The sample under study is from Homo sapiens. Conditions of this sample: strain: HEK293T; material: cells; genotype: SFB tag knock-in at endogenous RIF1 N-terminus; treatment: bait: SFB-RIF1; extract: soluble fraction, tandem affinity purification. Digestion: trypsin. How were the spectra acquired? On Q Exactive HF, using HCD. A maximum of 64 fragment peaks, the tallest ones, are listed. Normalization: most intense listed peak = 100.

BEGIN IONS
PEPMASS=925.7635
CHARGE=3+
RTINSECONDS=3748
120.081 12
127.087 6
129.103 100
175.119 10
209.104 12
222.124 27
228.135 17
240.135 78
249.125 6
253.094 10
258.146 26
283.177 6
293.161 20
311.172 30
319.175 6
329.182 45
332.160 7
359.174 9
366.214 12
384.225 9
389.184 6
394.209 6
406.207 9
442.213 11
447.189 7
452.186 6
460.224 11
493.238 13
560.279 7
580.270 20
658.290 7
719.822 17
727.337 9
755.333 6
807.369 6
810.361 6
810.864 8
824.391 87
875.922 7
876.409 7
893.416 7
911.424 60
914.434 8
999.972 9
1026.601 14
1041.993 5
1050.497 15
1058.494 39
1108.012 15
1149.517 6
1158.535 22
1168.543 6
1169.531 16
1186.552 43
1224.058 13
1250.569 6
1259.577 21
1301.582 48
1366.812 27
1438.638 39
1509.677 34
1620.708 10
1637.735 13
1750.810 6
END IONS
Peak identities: 175.12 = y1; 319.18 = y3; 406.21 = y4; 493.24 = y5; 580.27 = y6; 727.34 = y7; 824.39 = y8; 911.42 = y9; 1058.49 = y10; 1186.55 = y11; 1301.58 = y12; 1438.64 = y13; 719.82 = y13++; 1509.68 = y14; 1637.74 = y15; 1750.81 = y16; 999.97 = y18++; 1050.50 = y19++; 1108.01 = y20++; 1158.54 = y21++; 1224.06 = y22++; 1259.58 = y23++; 258.15 = b2; 329.18 = b3; 460.22 = b4; 807.37 = y8-NH3; 893.42 = y9-H2O; 1168.54 = y11-H2O; 1169.53 = y11-NH3; 1620.71 = y15-NH3; 810.36 = y15-H2O++; 810.86 = y15-NH3++; 1250.57 = y23-H2O++; 240.14 = b2-H2O; 311.17 = b3-H2O; 442.21 = b4-H2O; 658.29 = b6-H2O; 209.10 = internal-AH; 249.13 = internal-TF; 253.09 = internal-HD; 332.16 = internal-FSP; 120.08 = immonium F
Hits: {"EKAMTDTFTLQAHDQFSPFSSSSGR": "99%"}
PTMs: none; Calculated mass: 2774.2606 Da; Mass error: +2.9 ppm; Share of listed intensity explained: 73%; Bonds covered: 21 of 24; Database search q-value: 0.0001; Protein match: Methylcrotonoyl-CoA carboxylase subunit alpha, mitochondrial (MCCC1, Q96RQ3); Residues: 519-543; Organism: Homo sapiens